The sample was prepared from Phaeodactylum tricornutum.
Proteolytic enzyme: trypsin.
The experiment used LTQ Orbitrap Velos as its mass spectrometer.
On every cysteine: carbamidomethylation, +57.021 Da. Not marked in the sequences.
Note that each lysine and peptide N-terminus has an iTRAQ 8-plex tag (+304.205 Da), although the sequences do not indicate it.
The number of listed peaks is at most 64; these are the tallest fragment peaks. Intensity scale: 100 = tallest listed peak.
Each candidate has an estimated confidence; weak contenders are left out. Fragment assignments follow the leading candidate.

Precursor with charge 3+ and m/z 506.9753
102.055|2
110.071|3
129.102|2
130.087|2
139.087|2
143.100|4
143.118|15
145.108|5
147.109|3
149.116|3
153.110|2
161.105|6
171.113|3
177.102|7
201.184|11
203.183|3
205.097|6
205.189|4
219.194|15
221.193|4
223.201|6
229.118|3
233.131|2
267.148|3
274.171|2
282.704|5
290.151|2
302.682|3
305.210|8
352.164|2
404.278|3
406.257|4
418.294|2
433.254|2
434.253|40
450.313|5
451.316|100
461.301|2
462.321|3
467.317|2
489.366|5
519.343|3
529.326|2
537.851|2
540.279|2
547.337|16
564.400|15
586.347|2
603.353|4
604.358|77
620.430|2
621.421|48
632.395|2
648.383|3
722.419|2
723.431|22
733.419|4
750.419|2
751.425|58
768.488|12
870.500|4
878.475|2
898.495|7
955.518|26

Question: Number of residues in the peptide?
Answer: The peptide is 8 residues long.

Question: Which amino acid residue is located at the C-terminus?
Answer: The residue is lysine (K).

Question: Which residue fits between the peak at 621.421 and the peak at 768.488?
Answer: The distance between the peaks is 147.067, which fits the residue mass of phenylalanine (F), 147.068.

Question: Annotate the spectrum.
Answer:
  451.316 y1
  564.400 y2
  282.704 y2++
  621.421 y3
  768.488 y4
  434.253 b1
  547.337 b2
  604.358 b3
  751.425 b4
  898.495 b5
  955.518 b6
  529.326 b2-H2O
  586.347 b3-H2O
  733.419 b4-H2O
  406.257 a1
  519.343 a2
  723.431 a4
  870.500 a5
  143.118 IG-CO internal
  171.113 IG internal
  177.102 GF-CO internal
  205.097 GF internal
  352.164 GFF internal
  102.055 E immonium
  305.210 tag ion

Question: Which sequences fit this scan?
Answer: EIGFFGIK
Confidence in the match: 0.99

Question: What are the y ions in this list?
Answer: y1, y2, y3 and y4.

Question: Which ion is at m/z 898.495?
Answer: m/z 898.495, ion b5, the first 5 residues (EIGFF), charge 1+.

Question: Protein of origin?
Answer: Pre-mRNA-processing factor 19 (PTTT1_LOCUS17668, A0A8J9S4K9), residues 535 to 542.